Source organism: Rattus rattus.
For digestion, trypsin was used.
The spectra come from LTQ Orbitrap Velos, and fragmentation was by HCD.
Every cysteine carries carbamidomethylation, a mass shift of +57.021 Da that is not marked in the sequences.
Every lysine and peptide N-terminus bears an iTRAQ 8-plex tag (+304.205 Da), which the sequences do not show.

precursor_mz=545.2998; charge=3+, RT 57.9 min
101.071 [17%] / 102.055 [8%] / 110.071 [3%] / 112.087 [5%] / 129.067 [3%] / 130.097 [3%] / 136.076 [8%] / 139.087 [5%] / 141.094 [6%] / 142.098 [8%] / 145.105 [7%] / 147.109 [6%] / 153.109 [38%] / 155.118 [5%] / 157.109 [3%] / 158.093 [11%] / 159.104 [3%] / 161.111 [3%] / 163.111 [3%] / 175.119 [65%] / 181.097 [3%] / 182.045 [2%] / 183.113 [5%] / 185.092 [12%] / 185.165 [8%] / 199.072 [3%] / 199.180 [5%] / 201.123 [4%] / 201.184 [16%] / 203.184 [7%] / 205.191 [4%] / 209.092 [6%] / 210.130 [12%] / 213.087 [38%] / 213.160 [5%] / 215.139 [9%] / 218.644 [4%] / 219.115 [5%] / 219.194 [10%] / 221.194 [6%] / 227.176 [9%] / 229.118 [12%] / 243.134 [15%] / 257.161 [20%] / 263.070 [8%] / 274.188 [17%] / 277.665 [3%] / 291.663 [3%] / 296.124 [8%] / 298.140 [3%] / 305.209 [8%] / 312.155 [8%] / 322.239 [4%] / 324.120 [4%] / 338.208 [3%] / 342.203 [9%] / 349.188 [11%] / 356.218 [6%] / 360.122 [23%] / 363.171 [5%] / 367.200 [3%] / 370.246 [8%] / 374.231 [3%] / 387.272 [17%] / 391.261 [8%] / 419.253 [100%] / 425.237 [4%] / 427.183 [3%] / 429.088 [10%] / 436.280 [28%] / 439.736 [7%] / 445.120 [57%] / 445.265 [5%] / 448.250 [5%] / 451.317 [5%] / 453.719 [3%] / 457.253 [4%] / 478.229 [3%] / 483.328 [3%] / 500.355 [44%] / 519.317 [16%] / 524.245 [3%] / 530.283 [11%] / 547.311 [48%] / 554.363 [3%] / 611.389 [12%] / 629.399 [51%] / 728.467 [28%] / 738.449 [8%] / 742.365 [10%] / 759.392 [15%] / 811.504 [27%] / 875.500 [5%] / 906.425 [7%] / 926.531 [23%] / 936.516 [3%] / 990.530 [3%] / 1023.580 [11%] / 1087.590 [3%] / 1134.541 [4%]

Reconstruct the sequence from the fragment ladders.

The precursor at m/z 545.2998 with charge 3+ has a neutral mass of 1632.878 Da.

y ladder (C-terminus first), start = water + proton (19.018):
y1 175.119: +156.101 = R
y2 274.188: +99.069 = V
y3 387.272: +113.084 = L/I
y4 500.355: +113.083 = L/I
y5 629.399: +129.044 = E
y6 728.467: +99.068 = V
y7 875.500: +147.033 = M(+15.99)
y8 990.530: +115.030 = D
y9 1087.590: +97.060 = P
From the last y ion to the intact peptide (MH+): 546.29 = possibly N + Q, after taking off the terminal +304.21

b ions in order from the N-terminus, measured from a proton (1.007):
b1 419.253: +418.246 = N with the terminal +304.21
b2 547.311: +128.058 = Q
b4 759.392: +212.081 = possibly D + P
b5 906.425: +147.033 = M(+15.99)
b7 1134.541: +228.116 = possibly D + L/I, or E + V

Peptide match NQPDM[Oxidation]VELLVR; calc. mass 1632.881 Da. The mass differences alone cannot distinguish L from I.

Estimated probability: 99%
Assigned peaks: b1 at 419.253; y1 at 175.119; y5 at 629.399; b2 at 547.311; y4 at 500.355; int PD at 213.087; y6 at 728.467; y7-CH4SO at 811.504; y8-CH4SO at 926.531; int PDM[Oxidation] at 360.122; y2-NH3 at 257.161; imm. Q at 101.071; y3 at 387.272; y2 at 274.188; a2 at 519.317; b4 at 759.392; int EL at 243.134; int PD-CO at 185.092; y5-H2O at 611.389; int VE at 229.118; y9-CH4SO at 1023.580; b2-NH3 at 530.283; y1-NH3 at 158.093; b4-NH3 at 742.365; int VEL at 342.203; int EL-CO at 215.139; int LL at 227.176; int DM[Oxidation] at 263.070; tag ion at 305.209; int LV-CO at 185.165; imm. E at 102.055; y3-NH3 at 370.246; a1 at 391.261; b5 at 906.425; int ELL at 356.218; y7 at 875.500; int LV at 213.160; imm. R-NH3 at 112.087; int LL-CO at 199.180; int VE-CO at 201.123; b7 at 1134.541; y9 at 1087.590; int ELL-H2O at 338.208; y8 at 990.530; y4-NH3 at 483.328; y1-H2O at 157.109